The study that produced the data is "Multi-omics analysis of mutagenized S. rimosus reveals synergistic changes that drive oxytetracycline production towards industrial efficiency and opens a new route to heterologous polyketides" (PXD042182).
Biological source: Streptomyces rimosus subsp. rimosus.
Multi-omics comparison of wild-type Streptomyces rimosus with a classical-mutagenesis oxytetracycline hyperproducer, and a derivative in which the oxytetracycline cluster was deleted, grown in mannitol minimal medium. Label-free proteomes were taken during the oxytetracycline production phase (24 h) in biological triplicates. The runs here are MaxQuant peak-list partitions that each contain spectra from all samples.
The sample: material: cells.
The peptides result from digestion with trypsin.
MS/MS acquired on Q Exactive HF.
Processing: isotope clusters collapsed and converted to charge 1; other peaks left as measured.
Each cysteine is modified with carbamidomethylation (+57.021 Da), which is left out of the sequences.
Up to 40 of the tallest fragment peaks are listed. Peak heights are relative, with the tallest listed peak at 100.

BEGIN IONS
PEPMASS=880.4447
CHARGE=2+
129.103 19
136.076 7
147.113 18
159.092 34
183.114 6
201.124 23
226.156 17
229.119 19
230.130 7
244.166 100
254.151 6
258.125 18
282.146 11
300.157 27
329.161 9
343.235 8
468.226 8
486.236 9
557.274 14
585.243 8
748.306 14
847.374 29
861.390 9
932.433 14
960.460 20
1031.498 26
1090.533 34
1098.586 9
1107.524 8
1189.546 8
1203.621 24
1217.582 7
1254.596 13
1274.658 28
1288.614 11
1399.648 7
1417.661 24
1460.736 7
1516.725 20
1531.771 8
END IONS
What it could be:
- EVAWAIGNHEFYVPK	0.99
Formula: C84H118N20O22; Precursor mass error: +1.1 ppm; Bonds covered: 10 of 14; Taxon: Streptomyces rimosus
Ions assigned: 147.113 -> y1, 244.166 -> y2, 343.235 -> y3, 1090.533 -> y9, 1203.621 -> y10, 1274.658 -> y11, 1460.736 -> y12, 1531.771 -> y13, 229.119 -> b2, 300.157 -> b3, 486.236 -> b4, 557.274 -> b5, 1107.524 -> b10, 1254.596 -> b11, 1417.661 -> b12, 1516.725 -> b13, 129.103 -> y1-H2O, 226.156 -> y2-H2O, 282.146 -> b3-H2O, 468.226 -> b4-H2O, 1399.648 -> b12-H2O, 201.124 -> a2, 230.130 -> int AW-CO, 258.125 -> int AW, 329.161 -> int AWA, 136.076 -> immonium Y, 159.092 -> immonium W